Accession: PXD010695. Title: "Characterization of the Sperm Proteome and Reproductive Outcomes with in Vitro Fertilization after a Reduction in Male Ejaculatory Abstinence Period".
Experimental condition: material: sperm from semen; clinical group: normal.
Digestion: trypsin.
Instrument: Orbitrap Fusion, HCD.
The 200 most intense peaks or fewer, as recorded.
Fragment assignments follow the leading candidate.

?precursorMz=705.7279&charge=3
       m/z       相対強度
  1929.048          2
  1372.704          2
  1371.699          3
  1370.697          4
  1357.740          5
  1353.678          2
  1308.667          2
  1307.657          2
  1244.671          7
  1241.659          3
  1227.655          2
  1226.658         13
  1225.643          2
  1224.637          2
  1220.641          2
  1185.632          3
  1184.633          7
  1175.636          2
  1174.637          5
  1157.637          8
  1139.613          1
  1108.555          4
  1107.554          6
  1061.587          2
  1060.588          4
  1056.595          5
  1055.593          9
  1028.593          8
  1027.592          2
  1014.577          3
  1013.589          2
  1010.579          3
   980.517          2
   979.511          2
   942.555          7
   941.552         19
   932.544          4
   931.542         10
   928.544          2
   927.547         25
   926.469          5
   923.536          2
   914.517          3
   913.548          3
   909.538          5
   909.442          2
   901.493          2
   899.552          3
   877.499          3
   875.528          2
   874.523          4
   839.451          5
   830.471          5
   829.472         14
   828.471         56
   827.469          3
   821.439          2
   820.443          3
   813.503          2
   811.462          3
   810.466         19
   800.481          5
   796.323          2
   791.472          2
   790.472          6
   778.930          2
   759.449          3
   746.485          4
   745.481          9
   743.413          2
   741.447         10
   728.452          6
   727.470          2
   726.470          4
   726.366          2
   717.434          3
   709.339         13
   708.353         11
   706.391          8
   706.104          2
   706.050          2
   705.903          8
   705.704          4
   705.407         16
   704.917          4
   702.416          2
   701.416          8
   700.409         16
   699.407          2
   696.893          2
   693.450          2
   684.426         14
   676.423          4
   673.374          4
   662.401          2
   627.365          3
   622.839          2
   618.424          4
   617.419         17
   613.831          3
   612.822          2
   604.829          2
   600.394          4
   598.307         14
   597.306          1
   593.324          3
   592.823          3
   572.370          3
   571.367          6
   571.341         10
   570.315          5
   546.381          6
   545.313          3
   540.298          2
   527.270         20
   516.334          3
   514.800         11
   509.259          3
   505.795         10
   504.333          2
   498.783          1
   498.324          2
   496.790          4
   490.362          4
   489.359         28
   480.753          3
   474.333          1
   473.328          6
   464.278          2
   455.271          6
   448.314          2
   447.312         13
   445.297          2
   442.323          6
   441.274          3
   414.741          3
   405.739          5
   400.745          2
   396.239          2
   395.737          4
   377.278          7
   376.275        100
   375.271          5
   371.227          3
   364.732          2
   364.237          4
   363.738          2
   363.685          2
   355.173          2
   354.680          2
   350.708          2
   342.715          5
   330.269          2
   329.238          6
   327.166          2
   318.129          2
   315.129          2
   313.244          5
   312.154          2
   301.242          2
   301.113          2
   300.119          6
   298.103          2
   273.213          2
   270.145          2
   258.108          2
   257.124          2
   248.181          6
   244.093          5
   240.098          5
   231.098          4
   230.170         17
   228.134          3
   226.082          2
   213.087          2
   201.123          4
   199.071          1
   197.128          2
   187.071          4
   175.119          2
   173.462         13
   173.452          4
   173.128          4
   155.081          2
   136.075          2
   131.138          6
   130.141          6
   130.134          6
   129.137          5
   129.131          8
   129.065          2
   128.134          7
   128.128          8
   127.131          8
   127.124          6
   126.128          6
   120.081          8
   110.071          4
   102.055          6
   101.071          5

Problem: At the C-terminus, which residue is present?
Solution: It is lysine (K).

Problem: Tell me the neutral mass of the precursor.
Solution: That works out to 2114.162 Da: (m/z − 1.00728) × 3.

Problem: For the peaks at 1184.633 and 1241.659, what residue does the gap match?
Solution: The two peaks differ by 57.026; this matches glycine (G), residue mass 57.021.

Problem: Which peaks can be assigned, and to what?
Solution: 376.275 (y1+), 489.359 (y2+), 617.419 (y3+), 745.481 (y4+), 874.523 (y5+), 931.542 (y6+), 1060.588 (y7+), 1174.637 (y8+), 329.238 (b1+), 442.323 (b2+), 571.367 (b3+), 700.409 (b4+), 828.471 (b5+), 941.552 (b6+), 1055.593 (b7+), 1184.633 (b8+), 1241.659 (b9+), 1370.697 (b10+), 600.394 (y3-NH3+), 727.470 (y4-H2O+), 728.452 (y4-NH3+), 364.732 (y4-NH3++), 914.517 (y6-NH3+), 810.466 (b5-H2O+), 923.536 (b6-H2O+), 1224.637 (b9-NH3+), 1353.678 (b10-NH3+), 301.242 (a1+), 187.071 (int EG), 226.082 (int NE-H2O), 228.134 (int IN), 240.098 (int EQ-H2O), 244.093 (int NE), 257.124 (int QQ), 258.108 (int EQ), 301.113 (int NEG), 315.129 (int GEQ), 101.071 (imm(Q)), 102.055 (imm(E)), 230.170 (cleaved tag), 126.128 (reporter ion), 127.124 (reporter ion), 127.131 (reporter ion), 128.128 (reporter ion), 128.134 (reporter ion), 129.131 (reporter ion), 129.137 (reporter ion), 130.134 (reporter ion), 130.141 (reporter ion), 131.138 (reporter ion), 377.278 (y1+ isotope), 490.362 (y2+ isotope), 572.370 (b3+ isotope), 618.424 (y3+ isotope), 701.416 (b4+ isotope), 702.416 (b4+ 2nd isotope), 746.485 (y4+ isotope), 829.472 (b5+ isotope), 830.471 (b5+ 2nd isotope), 875.528 (y5+ isotope), 932.544 (y6+ isotope), 942.555 (b6+ isotope), 1056.595 (b7+ isotope), 1061.587 (y7+ isotope), 1175.636 (y8+ isotope), 1185.632 (b8+ isotope), 1225.643 (b9-NH3+ isotope), 1371.699 (b10+ isotope), 1372.704 (b10+ 2nd isotope)

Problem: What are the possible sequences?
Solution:
* (+229.16)-VLEEQINEGEQQLK(+229.16) [99%]

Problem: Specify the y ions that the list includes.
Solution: y1, y2, y3, y4, y5, y6, y7 and y8.